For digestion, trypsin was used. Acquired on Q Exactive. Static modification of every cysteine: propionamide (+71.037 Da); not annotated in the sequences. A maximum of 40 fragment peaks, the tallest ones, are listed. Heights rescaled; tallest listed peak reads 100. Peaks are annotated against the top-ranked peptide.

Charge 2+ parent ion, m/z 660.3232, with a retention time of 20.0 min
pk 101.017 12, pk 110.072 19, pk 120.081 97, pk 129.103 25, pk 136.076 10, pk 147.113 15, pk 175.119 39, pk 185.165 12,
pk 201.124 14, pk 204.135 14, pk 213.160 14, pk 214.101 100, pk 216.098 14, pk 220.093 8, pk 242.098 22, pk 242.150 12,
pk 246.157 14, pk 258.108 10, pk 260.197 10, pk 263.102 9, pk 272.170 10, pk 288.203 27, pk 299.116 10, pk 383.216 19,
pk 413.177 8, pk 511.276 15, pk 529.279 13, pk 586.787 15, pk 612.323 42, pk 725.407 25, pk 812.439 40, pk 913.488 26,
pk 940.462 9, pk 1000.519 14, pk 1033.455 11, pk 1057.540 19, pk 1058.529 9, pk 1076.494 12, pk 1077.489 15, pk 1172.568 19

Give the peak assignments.
Imm-F at 120.081 | y5 at 612.323 | y7 at 812.439 | y1 at 175.119 | y8 at 913.488 | y6 at 725.407 | Imm-H at 110.072 | y11 at 1172.568 | y10 at 1057.540 | y3 at 383.216 | y11^2 at 586.787 | y4 at 511.276 | y9 at 1000.519 | internal SL at 201.124 | y2 at 246.157 | y10^2 at 529.279 | b2 at 263.102

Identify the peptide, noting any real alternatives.
1. FN(+0.98)GSTSLTQHAR	confident, 99%

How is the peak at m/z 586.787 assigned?
Peak m/z 586.787 -> y11^2: the last 11 residues (NGSTSLTQHAR), charge 2+.

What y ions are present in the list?
y1, y2, y3, y4, y5, y6, y7, y8, y9, y10 and y11.

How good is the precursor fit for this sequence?
Calc. m/z 660.3206, error +4.0 ppm.